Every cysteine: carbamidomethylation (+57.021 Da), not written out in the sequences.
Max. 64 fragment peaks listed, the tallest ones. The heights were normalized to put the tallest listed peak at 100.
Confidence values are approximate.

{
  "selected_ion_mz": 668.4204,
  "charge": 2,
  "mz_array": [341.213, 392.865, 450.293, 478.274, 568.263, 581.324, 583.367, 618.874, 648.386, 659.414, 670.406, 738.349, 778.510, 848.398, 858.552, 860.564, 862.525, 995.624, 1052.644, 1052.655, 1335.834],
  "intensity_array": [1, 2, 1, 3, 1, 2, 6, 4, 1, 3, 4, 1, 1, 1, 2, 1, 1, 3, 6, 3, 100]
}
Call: VALGHGLK[hydroxyisobutyryl]LLTK [85%]; or anything else [15%]
PTMs: hydroxyisobutyrylation on K8 | Monoisotopic mass: 1334.8286 Da | Error: -1.7 ppm | Intensity explained: 85% | Bond coverage: 6 of 11 | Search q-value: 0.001 | Protein's organism: Mus musculus | Neutral mass: 1334.826 Da | Stretches of unproven order: V1-A2, G6-L7, L9-K12
Identified fragments: 341.213 b4; 478.274 b5; 583.367 y10^2+; 648.386 b7; 659.414 parent-H2O^2+; 858.552 y7; 862.525 b8; 995.624 y8; 1052.644 y9; 1335.834 parent

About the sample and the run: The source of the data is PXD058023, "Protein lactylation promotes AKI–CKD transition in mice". The sample material stems from Mus musculus. Recorded for this sample: material: kidney. Enzyme used for proteolysis: trypsin. The instrument in this experiment was timsTOF Pro. Processing: isotope clusters collapsed and converted to charge 1; other peaks left as measured.